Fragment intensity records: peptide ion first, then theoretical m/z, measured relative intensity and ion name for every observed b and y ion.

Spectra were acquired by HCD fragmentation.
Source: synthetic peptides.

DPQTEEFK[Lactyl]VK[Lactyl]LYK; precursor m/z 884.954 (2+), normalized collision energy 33
<peaks>
m/z:147.113 RelativeIntensity:39 annotation:y1+
m/z:213.087 RelativeIntensity:40 annotation:b2+
m/z:310.176 RelativeIntensity:67 annotation:y2+
m/z:341.146 RelativeIntensity:48 annotation:b3+
m/z:423.260 RelativeIntensity:44 annotation:y3+
m/z:442.193 RelativeIntensity:28 annotation:b4+
m/z:535.318 RelativeIntensity:3 annotation:y7++
m/z:571.236 RelativeIntensity:12 annotation:b5+
m/z:623.376 RelativeIntensity:100 annotation:y4+
m/z:700.278 RelativeIntensity:16 annotation:b6+
m/z:722.445 RelativeIntensity:61 annotation:y5+
m/z:827.440 RelativeIntensity:7 annotation:y12++
m/z:847.347 RelativeIntensity:11 annotation:b7+
m/z:922.561 RelativeIntensity:55 annotation:y6+
m/z:1047.463 RelativeIntensity:14 annotation:b8+
m/z:1069.629 RelativeIntensity:59 annotation:y7+
m/z:1146.531 RelativeIntensity:14 annotation:b9+
m/z:1198.672 RelativeIntensity:67 annotation:y8+
m/z:1327.714 RelativeIntensity:68 annotation:y9+
m/z:1346.647 RelativeIntensity:3 annotation:b10+
m/z:1428.762 RelativeIntensity:82 annotation:y10+
m/z:1556.821 RelativeIntensity:14 annotation:y11+
</peaks>

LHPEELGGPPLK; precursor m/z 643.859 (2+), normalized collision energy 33
<peaks>
m/z:147.113 RelativeIntensity:6 annotation:y1+
m/z:251.150 RelativeIntensity:61 annotation:b2+
m/z:260.197 RelativeIntensity:1 annotation:y2+
m/z:341.218 RelativeIntensity:1 annotation:y7++
m/z:357.250 RelativeIntensity:2 annotation:y3+
m/z:454.302 RelativeIntensity:16 annotation:y4+
m/z:511.324 RelativeIntensity:6 annotation:y5+
m/z:518.787 RelativeIntensity:6 annotation:y10++
m/z:568.345 RelativeIntensity:7 annotation:y6+
m/z:587.317 RelativeIntensity:5 annotation:y11++
m/z:606.288 RelativeIntensity:1 annotation:b5+
m/z:681.429 RelativeIntensity:6 annotation:y7+
m/z:719.372 RelativeIntensity:1 annotation:b6+
m/z:776.394 RelativeIntensity:1 annotation:b7+
m/z:810.472 RelativeIntensity:6 annotation:y8+
m/z:833.415 RelativeIntensity:3 annotation:b8+
m/z:930.468 RelativeIntensity:1 annotation:b9+
m/z:939.515 RelativeIntensity:4 annotation:y9+
m/z:1027.521 RelativeIntensity:1 annotation:b10+
m/z:1036.567 RelativeIntensity:100 annotation:y10+
m/z:1140.605 RelativeIntensity:1 annotation:b11+
</peaks>

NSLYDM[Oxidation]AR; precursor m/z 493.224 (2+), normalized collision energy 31
<peaks>
m/z:175.119 RelativeIntensity:16 annotation:y1+
m/z:202.082 RelativeIntensity:47 annotation:b2+
m/z:246.156 RelativeIntensity:5 annotation:y2+
m/z:315.166 RelativeIntensity:25 annotation:b3+
m/z:336.145 RelativeIntensity:9 annotation:y5++
m/z:392.687 RelativeIntensity:2 annotation:y6++
m/z:393.191 RelativeIntensity:20 annotation:y3+
m/z:508.218 RelativeIntensity:48 annotation:y4+
m/z:671.282 RelativeIntensity:100 annotation:y5+
m/z:784.366 RelativeIntensity:36 annotation:y6+
m/z:871.398 RelativeIntensity:4 annotation:y7+
</peaks>

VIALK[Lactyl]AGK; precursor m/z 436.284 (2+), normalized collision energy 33
<peaks>
m/z:147.113 RelativeIntensity:7 annotation:y1+
m/z:204.134 RelativeIntensity:14 annotation:y2+
m/z:213.160 RelativeIntensity:25 annotation:b2+
m/z:275.171 RelativeIntensity:39 annotation:y3+
m/z:284.197 RelativeIntensity:5 annotation:b3+
m/z:294.689 RelativeIntensity:1 annotation:y5++
m/z:330.208 RelativeIntensity:1 annotation:y6++
m/z:386.750 RelativeIntensity:1 annotation:y7++
m/z:475.287 RelativeIntensity:40 annotation:y4+
m/z:588.372 RelativeIntensity:21 annotation:y5+
m/z:659.409 RelativeIntensity:100 annotation:y6+
m/z:772.493 RelativeIntensity:14 annotation:y7+
</peaks>